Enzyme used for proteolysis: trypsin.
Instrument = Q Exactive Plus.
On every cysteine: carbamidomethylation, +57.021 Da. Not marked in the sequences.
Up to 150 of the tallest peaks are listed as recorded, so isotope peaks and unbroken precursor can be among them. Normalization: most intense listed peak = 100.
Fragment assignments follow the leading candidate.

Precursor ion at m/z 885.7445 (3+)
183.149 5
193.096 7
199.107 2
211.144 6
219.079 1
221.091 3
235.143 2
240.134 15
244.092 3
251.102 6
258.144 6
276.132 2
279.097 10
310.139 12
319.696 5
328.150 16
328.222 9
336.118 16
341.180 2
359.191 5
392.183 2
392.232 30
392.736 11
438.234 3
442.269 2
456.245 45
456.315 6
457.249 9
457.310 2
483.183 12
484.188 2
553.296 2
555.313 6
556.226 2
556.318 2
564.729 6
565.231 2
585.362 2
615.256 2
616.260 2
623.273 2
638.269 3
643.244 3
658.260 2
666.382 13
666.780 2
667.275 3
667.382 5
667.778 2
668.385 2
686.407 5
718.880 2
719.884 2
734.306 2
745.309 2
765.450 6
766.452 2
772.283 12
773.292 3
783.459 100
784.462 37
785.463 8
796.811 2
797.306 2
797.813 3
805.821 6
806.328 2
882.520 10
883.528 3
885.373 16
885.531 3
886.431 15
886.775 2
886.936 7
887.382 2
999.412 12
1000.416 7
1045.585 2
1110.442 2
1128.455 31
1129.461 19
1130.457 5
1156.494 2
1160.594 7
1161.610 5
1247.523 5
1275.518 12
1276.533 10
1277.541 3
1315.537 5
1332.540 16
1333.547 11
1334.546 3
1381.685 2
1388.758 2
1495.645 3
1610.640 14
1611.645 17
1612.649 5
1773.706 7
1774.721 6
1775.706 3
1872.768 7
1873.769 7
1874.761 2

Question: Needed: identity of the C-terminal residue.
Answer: V = valine.

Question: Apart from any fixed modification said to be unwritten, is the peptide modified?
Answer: Nope.

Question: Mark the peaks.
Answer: 328.222 = y3 +PIV; 456.315 = y4 +K; 585.362 = y5 +E; 686.407 = y6 +T; 783.459 = y7 +P; 392.232 = y7++; 882.520 = y8 +V; 1045.585 = y9 +Y; 1160.594 = y10 +D; 643.244 = b5; 772.283 = b6 +E; 999.412 = b8 +LN; 1128.455 = b9 +E; 564.729 = b9++; 1275.518 = b10 +F; 638.269 = b10++; 1332.540 = b11 +G; 666.780 = b11++; 1610.640 = b13 +YD; 805.821 = b13++; 1773.706 = b14 +Y; 1872.768 = b15 +V; 765.450 = y7-H2O; 1110.442 = b9-H2O; 556.226 = b9-NH3++; 1315.537 = b11-NH3; 658.260 = b11-NH3++; 796.811 = b13-H2O++; 1247.523 = a10; 183.149 = internal PI-CO; 193.096 = internal GY-CO; 199.107 = internal PT; 211.144 = internal PI; 221.091 = internal GY; 240.134 = internal EK-H2O; 244.092 = internal NE; 251.102 = internal YD-CO; 258.144 = internal EK; 276.132 = internal FQ; 279.097 = internal YD; 310.139 = internal PTE-H2O; 328.150 = internal PTE; 336.118 = internal GYD; 341.180 = internal TEK-H2O; 359.191 = internal TEK; 456.245 = internal PTEK; 483.183 = internal FGYD; 553.296 = internal PTEKP; 666.382 = internal PTEKPI; 392.736 = y7++ iso1; 457.249 = internal PTEK iso1; 484.188 = internal FGYD iso1; 565.231 = b9++ iso1; 667.382 = internal PTEKPI iso1; 668.385 = internal PTEKPI iso2; 766.452 = y7-H2O iso1; 773.292 = b6 iso1; 784.462 = y7 iso1; 785.463 = y7 iso2; 797.306 = b13-H2O++ iso1; 797.813 = b13-H2O++ iso2; 806.328 = b13++ iso1; 883.528 = y8 iso1; 1000.416 = b8 iso1; 1129.461 = b9 iso1; 1130.457 = b9 iso2; 1333.547 = b11 iso1; 1334.546 = b11 iso2; 1611.645 = b13 iso1; 1612.649 = b13 iso2; 1774.721 = b14 iso1; 1873.769 = b15 iso1; 1874.761 = b15 iso2

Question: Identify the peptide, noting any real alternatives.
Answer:
* DDFQHELNEFGYDYVPTEKPIV (99%)

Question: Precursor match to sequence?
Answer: That is an error of -2.3 ppm, since the calculated m/z is 885.7465.